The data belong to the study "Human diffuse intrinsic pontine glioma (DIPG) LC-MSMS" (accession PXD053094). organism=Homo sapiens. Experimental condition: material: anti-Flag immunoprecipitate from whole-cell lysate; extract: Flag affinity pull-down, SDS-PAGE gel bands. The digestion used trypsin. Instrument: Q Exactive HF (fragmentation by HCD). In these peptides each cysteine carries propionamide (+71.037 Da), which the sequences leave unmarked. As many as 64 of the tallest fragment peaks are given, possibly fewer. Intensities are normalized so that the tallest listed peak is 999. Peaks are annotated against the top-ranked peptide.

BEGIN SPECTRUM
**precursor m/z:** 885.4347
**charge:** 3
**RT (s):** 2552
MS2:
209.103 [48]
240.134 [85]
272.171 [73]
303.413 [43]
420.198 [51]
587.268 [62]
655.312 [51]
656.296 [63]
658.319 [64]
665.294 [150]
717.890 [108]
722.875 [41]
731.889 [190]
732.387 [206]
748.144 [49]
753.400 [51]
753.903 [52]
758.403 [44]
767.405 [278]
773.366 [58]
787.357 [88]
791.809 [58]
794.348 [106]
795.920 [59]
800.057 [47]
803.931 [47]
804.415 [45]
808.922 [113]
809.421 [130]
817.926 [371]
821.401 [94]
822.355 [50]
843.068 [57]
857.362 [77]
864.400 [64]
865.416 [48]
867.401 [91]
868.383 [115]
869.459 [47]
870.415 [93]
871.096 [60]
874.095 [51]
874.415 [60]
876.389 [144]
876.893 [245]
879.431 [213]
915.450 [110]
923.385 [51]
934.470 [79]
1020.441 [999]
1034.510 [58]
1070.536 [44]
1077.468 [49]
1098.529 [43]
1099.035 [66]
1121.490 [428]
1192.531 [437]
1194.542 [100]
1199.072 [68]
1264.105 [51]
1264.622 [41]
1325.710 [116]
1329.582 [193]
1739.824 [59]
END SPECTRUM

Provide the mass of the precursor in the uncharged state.
Taking the proton mass 1.00728 off the m/z and then multiplying by 3 gives 2653.282 Da.

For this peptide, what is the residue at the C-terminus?
Residue: arginine (R).

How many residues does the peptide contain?
Residue count: 25.

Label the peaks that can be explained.
y3 +ACR (420.198), y7 (794.348), y8 +E (923.385), y9 +P (1020.441), y10 +T (1121.490), y11 +A (1192.531), y12 +H (1329.582), y12(2+) (665.294), y16 (1739.824), y16(2+) (870.415), y17(2+) +K (934.470), y19(2+) +AE (1034.510), y21(2+) +GA (1098.529), y23(2+) +NS (1199.072), b6 (587.268), b7 +A (658.319), b8 +E (787.357), b9 +K (915.450), b13 (1325.710), b14(2+) +H (731.889), b15(2+) +A (767.405), b16(2+) +T (817.926), y12-H2O(2+) (656.296), b2-H2O (240.134), b14-H2O(2+) (722.875), b15-H2O(2+) (758.403), b16-H2O(2+) (808.922), b16-NH3(2+) (809.421), parent-H2O(3+) (879.431), internal HA (209.103), b14(2+) isotope (732.387), y21(2+) isotope (1099.035)

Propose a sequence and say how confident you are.
KENSGAAEKPVTIHATPEGTSEACR
Posterior probability: 0.99
Alternative assignments: none found

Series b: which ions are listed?
b6, b7, b8, b9, b13, b14, b15 and b16.

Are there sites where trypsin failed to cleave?
Missed after K1; count 1.